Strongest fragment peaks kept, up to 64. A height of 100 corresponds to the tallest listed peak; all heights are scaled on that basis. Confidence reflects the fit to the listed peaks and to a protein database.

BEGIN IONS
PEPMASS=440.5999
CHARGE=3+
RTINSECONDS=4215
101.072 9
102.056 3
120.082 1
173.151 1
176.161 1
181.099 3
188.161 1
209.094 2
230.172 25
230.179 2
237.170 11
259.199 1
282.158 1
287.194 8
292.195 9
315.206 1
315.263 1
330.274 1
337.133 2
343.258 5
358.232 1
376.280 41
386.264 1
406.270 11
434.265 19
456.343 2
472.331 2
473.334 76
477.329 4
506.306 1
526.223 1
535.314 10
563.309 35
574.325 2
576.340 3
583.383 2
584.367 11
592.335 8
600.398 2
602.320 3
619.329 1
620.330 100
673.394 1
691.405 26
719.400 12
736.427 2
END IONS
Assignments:
376.280 y1 +K[TMT6plex]
473.334 y2 +P
237.170 y2(2+)
287.194 b1 +[TMT6plex]-G
434.265 b2 +F
563.309 b3 +E
620.330 b4 +G
719.400 b5 +V
583.383 y3-18
584.367 y3-17
602.320 b4-18
259.199 a1
406.270 a2
535.314 a3
592.335 a4
691.405 a5
101.072 imm(Q)
102.056 imm(E)
120.082 imm(F)
230.172 intact tag
Best match: [TMT6plex]-GFEGVQPK[TMT6plex]
P(correct): 0.99
PTMs: a TMT 6/10/11-plex tag on the N-terminus and a TMT 6/10/11-plex tag on K8
Formula: C55[13C]8H100N12[15N]2O16
Calculated mass: 1318.7651 Da
Backbone bonds with an ion: 7 of 7
From protein: Methicillin resistance protein (Dhaf_4843, B8FZ86)
Location: 140-147
Neutral mass: 1318.778 Da

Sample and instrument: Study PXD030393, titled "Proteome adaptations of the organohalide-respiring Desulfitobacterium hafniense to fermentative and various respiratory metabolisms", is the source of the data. The biological material was derived from Desulfitobacterium hafniense DCB-2. Recorded for this sample: strain: DCB-2; material: cells; extract: OFF-Gel peptide fraction; fraction: 07. The peptides result from digestion with trypsin. MS instrument: Orbitrap Fusion Lumos | fragmentation: HCD.